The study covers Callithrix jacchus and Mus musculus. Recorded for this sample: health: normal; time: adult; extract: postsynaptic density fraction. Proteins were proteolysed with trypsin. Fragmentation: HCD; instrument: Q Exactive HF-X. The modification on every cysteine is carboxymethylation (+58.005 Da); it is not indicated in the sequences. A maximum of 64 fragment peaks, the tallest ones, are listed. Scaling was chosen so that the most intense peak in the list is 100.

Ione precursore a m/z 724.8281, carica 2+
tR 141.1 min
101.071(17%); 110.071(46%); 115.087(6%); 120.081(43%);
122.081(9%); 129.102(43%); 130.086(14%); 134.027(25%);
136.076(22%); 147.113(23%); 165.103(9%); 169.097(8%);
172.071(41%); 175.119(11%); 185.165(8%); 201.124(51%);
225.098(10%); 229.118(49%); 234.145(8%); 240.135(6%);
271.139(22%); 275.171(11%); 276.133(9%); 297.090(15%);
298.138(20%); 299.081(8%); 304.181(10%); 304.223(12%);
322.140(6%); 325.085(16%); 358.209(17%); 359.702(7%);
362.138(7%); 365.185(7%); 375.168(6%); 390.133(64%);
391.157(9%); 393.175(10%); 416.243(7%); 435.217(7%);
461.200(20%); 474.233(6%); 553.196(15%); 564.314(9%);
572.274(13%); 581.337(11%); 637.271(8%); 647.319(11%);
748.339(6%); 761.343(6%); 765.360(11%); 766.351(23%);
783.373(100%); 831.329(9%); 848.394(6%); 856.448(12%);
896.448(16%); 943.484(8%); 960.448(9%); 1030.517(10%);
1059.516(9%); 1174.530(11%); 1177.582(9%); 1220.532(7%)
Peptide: DLCYIPNHSNSK
Match probability: 0.99
Calculated monoisotopic mass: 1447.6402 Da; Precursor error: +1.0 ppm; Explained intensity: 54%; Neutral mass: 1447.642 Da; Cleavage: one end was not made by the enzyme
Fragment annotation:
m/z 110.071: immonium H
m/z 129.102: y1-H2O
m/z 130.086: y1-NH3
m/z 136.076: immonium Y
m/z 147.113: y1
m/z 201.124: a2
m/z 225.098: int. HS
m/z 229.118: b2
m/z 234.145: y2
m/z 297.090: int. CY-CO
m/z 325.085: int. CY
m/z 362.138: a3
m/z 390.133: b3
m/z 435.217: y4
m/z 553.196: b4
m/z 572.274: y5
m/z 637.271: int. PNHSNS
m/z 765.360: y7-H2O
m/z 766.351: y7-NH3
m/z 783.373: y7
m/z 896.448: y8
m/z 1059.516: y9
m/z 1220.532: y10